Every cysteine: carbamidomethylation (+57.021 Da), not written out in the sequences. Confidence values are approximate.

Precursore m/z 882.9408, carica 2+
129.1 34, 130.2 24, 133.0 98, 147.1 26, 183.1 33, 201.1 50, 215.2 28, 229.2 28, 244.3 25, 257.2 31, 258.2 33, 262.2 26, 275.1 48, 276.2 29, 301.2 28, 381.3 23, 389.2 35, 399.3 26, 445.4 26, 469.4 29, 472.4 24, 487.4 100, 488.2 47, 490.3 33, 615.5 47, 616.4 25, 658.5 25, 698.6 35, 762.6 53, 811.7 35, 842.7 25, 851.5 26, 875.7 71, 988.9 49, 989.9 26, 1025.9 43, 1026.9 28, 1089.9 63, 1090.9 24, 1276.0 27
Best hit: N[+0.9840]LCTWTILM[+15.9949]KPDQK, probability 98%
Modified residues: deamidation on N1 and oxidation on M9; Monoisotopic mass: 1763.8586 Da; Precursor mass error: +4.8 ppm; Backbone bonds with an ion: 11 of 13; Measured neutral mass: 1763.867 Da
Ions assigned:
- 147.1: y1
- 275.1: y2
- 487.4: y4
- 615.5: y5
- 762.6: y6
- 875.7: y7
- 988.9: y8
- 1089.9: y9
- 1276.0: y10
- 229.2: b2
- 389.2: b3
- 490.3: b4
- 257.2: y2-H2O
- 469.4: y4-H2O
- 472.4: b4-H2O
- 658.5: b5-H2O
- 201.1: a2
- 616.4: y5 isotope
- 989.9: y8 isotope
- 1090.9: y9 isotope

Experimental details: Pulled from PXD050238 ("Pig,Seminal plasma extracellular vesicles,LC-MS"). Sample source (organism): Sus scrofa domesticus. The enzyme used for digestion was trypsin. The spectra come from Orbitrap Fusion, and fragmentation was by HCD. Expect fragment mass errors of up to 0.5 m/z.